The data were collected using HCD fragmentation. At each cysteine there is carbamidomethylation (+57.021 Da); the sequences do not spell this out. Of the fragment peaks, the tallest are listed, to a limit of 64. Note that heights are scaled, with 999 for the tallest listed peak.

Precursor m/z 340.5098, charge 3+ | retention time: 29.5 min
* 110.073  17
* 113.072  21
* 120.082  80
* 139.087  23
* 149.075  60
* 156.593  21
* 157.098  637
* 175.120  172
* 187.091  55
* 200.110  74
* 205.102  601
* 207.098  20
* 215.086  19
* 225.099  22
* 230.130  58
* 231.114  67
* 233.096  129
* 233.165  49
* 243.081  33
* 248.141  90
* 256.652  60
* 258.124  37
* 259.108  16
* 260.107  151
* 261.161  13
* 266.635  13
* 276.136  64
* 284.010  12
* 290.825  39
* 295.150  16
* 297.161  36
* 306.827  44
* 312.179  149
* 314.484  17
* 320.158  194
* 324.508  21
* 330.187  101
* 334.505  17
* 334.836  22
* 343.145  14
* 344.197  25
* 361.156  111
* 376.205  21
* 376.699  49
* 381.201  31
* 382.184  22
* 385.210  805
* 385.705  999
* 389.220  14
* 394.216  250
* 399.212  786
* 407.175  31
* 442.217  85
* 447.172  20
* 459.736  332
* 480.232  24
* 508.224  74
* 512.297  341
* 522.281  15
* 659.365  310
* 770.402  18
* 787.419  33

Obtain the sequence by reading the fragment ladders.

The precursor sits at m/z 340.5098 with charge 3+, so the neutral mass is 1018.508 Da.

y series (read from the C-terminus; start 19.018, water plus a proton):
y1 175.120: +156.102 = R
y2 312.179: +137.059 = H
y3 399.212: +87.033 = S
y4 512.297: +113.085 = L/I
y5 659.365: +147.068 = F
y6 787.419: +128.054 = Q
MH+ - last y ion: 232.10 = a gap consistent with M + T

We read the b series from the N-terminus, starting from a proton (1.007):
b2 233.096: +232.089 = a gap consistent with M + T
b3 361.156: +128.060 = Q
b4 508.224: +147.068 = F

That gives <232.089>QFLSHR; these steps do not settle the rest. I and L are not distinguished.

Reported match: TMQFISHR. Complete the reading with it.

232.089: TM, 232.088 by calculation
Total: 1018.502 Da calculated, 1018.508 Da from the precursor.

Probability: 99%
Peak labels:
imm(H): 110.07
imm(F): 120.08
y2 2+: 156.59
y1: 175.12
y3 2+: 200.11
a2: 205.10
b2-H2O: 215.09
internal SH: 225.10
b2: 233.10
internal FI-CO: 233.17
y4-NH3 2+: 248.14
y4 2+: 256.65
internal MQ: 260.11
internal FI: 261.16
internal QF: 276.14
y2-NH3: 295.15
y7 3+: 306.83
y2: 312.18
y5 2+: 330.19
p-H2O 3+: 334.51
p-NH3 3+: 334.84
b3-H2O: 343.15
b3: 361.16
y3-H2O: 381.20
y3-NH3: 382.18
y6-H2O 2+: 385.21
y6-NH3 2+: 385.71
internal QFI: 389.22
y6 2+: 394.22
y3: 399.21
internal MQF: 407.18
y7 2+: 459.74
a4: 480.23
b4: 508.22
y4: 512.30
y5: 659.37
y6-NH3: 770.40
y6: 787.42